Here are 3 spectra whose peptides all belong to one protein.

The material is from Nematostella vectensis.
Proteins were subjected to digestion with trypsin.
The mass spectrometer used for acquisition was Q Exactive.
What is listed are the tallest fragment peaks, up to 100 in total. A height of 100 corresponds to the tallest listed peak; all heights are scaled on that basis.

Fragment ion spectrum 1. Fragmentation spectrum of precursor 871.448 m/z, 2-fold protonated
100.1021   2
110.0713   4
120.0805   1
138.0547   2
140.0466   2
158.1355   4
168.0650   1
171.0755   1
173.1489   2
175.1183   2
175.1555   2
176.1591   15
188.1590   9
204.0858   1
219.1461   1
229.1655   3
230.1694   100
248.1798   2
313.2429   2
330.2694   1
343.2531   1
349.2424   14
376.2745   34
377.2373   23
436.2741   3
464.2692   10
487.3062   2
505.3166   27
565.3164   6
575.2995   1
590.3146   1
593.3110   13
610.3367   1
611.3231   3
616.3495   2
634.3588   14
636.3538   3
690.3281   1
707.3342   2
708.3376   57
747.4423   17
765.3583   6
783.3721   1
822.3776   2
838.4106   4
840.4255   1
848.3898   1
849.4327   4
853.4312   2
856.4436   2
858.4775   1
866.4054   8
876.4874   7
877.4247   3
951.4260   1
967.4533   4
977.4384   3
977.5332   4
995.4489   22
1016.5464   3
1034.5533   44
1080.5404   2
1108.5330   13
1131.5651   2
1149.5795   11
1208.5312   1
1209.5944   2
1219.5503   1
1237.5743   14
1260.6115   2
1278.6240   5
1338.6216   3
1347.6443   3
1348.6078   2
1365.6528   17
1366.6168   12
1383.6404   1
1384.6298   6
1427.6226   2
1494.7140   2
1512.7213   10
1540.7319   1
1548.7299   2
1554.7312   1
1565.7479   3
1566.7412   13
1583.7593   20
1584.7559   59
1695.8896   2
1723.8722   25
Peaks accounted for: {"immonium F": 120.0805, "tag ion": 230.1694, "a(1)": 349.2424, "y(1)": 376.2745, "b(1)": 377.2373, "a(2)": 436.2741, "b(2)": 464.2692, "y(2)-H2O": 487.3062, "y(2)": 505.3166, "a(3)": 565.3164, "y(8) 2+": 575.2995, "b(3)": 593.3110, "y(3)-H2O": 616.3495, "y(3)": 634.3588, "b(4)-H2O": 690.3281, "b(4)": 708.3376, "y(4)": 747.4423, "b(5)": 765.3583, "a(6)": 838.4106, "b(6)-H2O": 848.3898, "y(5)-H2O": 858.4775, "b(6)": 866.4054, "y(5)": 876.4874, "a(7)": 967.4533, "b(7)-H2O": 977.4384, "y(6)": 977.5332, "b(7)": 995.4489, "y(7)-H2O": 1016.5464, "y(7)": 1034.5533, "a(8)": 1080.5404, "b(8)": 1108.5330, "y(8)-H2O": 1131.5651, "y(8)": 1149.5795, "b(9)": 1237.5743, "y(9)-H2O": 1260.6115, "y(9)": 1278.6240, "a(10)": 1338.6216, "y(10)-H2O": 1347.6443, "b(10)-H2O": 1348.6078, "y(10)": 1365.6528, "b(10)": 1366.6168}
First choice: [TMT6plex]-FSEDGTELEEK[TMT6plex]
Conf.: confident

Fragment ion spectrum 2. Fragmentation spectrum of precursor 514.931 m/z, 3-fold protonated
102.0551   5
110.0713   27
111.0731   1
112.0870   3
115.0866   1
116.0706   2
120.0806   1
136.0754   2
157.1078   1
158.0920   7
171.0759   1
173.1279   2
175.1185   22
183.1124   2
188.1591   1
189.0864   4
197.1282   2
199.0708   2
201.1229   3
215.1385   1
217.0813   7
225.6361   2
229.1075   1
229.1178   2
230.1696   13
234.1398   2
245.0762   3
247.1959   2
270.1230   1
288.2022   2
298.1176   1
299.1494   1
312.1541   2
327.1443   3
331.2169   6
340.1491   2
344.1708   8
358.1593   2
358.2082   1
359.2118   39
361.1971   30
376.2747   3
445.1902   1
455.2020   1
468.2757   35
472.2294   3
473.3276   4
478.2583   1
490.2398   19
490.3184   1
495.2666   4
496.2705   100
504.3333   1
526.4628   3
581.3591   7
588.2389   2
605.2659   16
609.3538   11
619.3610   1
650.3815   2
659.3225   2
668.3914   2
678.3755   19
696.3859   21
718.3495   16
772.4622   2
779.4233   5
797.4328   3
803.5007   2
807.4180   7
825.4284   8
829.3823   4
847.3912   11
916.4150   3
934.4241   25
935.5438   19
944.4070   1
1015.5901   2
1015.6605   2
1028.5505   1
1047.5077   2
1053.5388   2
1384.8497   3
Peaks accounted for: {"immonium E": 102.0551, "immonium H": 110.0713, "immonium H M+1": 111.0731, "immonium R-NH3": 112.0870, "y(1)-H2O": 157.1078, "y(1)-NH3": 158.0920, "internal-LS-CO": 173.1279, "y(1)": 175.1185, "internal-LS-H2O": 183.1124, "internal-SE-CO": 189.0864, "internal-SE-H2O": 199.0708, "internal-LS": 201.1229, "internal-SE": 217.0813, "internal-LD": 229.1178, "tag ion": 230.1696, "internal-DE": 245.0762, "a(1)": 331.2169, "internal-ELD-H2O": 340.1491, "y(2)-NH3": 344.1708, "internal-ELD": 358.1593, "b(1)": 359.2118, "y(2)": 361.1971, "internal-SELD": 445.1902, "a(2)": 468.2757, "y(3)-H2O": 472.2294, "b(2)-H2O": 478.2583, "y(3)": 490.2398, "b(2)": 496.2705, "a(3)": 581.3591, "y(4)-NH3": 588.2389, "y(4)": 605.2659, "b(3)": 609.3538, "a(4)": 668.3914, "b(4)-H2O": 678.3755, "b(4)": 696.3859, "y(5)": 718.3495, "a(5)": 797.4328, "b(5)-H2O": 807.4180, "b(5)": 825.4284, "y(6)-H2O": 829.3823, "y(6)": 847.3912, "y(7)-H2O": 916.4150, "y(7)": 934.4241, "y(8)": 1047.5077, "b(7)": 1053.5388}
First choice: [TMT6plex]-EHLSELDEWR
Conf.: confident

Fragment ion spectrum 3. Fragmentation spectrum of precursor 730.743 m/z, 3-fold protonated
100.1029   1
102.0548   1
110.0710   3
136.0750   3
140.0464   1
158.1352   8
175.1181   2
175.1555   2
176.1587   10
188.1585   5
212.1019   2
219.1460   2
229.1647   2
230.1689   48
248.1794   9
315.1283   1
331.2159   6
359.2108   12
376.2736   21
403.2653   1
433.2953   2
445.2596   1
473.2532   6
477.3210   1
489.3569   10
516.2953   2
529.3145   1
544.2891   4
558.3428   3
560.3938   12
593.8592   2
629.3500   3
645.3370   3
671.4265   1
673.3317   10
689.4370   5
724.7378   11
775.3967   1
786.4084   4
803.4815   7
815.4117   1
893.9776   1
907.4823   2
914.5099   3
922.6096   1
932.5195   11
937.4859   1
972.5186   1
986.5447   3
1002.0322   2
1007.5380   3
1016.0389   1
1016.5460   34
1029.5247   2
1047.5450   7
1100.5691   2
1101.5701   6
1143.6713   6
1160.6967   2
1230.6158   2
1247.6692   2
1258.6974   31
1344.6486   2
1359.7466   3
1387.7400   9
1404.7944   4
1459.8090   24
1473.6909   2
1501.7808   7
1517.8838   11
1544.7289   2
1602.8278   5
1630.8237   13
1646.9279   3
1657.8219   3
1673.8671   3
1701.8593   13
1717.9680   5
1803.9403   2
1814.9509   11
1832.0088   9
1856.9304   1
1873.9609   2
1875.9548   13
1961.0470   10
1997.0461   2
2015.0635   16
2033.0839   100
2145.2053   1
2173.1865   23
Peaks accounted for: {"immonium E": 102.0548, "tag ion": 230.1689, "internal-NAE": 315.1283, "a(1)": 331.2159, "b(1)": 359.2108, "y(1)": 376.2736, "a(2)": 445.2596, "b(2)": 473.2532, "y(2)": 489.3569, "a(3)": 516.2953, "b(3)": 544.2891, "y(3)": 560.3938, "a(4)": 645.3370, "y(4)-H2O": 671.4265, "b(4)": 673.3317, "y(4)": 689.4370, "prec-H2O 3+": 724.7378, "b(5)": 786.4084, "y(5)": 803.4815, "y(6)-H2O": 914.5099, "y(6)": 932.5195, "y(7)": 1047.5450, "b(6)": 1143.6713, "b(7)": 1258.6974, "a(8)": 1359.7466, "b(8)": 1387.7400, "y(8)": 1404.7944, "b(9)": 1501.7808, "y(9)": 1517.8838, "a(10)": 1602.8278, "b(10)": 1630.8237, "y(10)": 1646.9279, "a(11)": 1673.8671, "b(11)": 1701.8593, "y(11)": 1717.9680, "b(12)": 1814.9509, "y(12)": 1832.0088}
First choice: [TMT6plex]-ENAELK[TMT6plex]DENEALK[TMT6plex]
Conf.: confident

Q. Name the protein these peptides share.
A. Uncharacterized protein (NEMVEDRAFT_v1g246748, A7SQE6).